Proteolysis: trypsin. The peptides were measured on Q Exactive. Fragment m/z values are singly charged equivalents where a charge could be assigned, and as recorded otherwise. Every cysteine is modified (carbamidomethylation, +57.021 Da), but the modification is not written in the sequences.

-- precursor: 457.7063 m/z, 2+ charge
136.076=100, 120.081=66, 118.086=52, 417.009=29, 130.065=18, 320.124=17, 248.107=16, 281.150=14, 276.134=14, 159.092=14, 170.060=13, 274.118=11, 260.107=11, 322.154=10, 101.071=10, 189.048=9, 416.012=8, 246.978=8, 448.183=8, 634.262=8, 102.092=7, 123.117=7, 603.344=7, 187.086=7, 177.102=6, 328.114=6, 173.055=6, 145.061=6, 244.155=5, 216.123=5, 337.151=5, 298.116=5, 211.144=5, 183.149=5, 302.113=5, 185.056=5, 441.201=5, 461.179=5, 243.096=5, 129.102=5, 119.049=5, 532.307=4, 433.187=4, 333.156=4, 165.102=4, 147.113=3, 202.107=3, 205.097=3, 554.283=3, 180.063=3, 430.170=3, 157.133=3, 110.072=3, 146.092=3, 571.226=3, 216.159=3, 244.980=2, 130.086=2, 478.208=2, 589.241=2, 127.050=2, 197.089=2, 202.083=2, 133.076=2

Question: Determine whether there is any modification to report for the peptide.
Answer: No, none.

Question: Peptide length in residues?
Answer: It contains 7 residues.

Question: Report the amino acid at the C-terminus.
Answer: V, valine.

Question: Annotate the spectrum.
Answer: 136.076 [imm Y], 120.081 [imm F], 118.086 [y1], 320.124 [b3], 281.150 [y2], 276.134 [int FQ], 159.092 [imm W], 101.071 [imm Q], 448.183 [b4], 634.262 [b5], 177.102 [int GF-CO], 173.055 [b2], 145.061 [a2], 302.113 [b3-H2O], 333.156 [int GFQ], 205.097 [int GF], 430.170 [b4-H2O], 478.208 [int QWY]

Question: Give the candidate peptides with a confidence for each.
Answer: DGFQWYV - 99%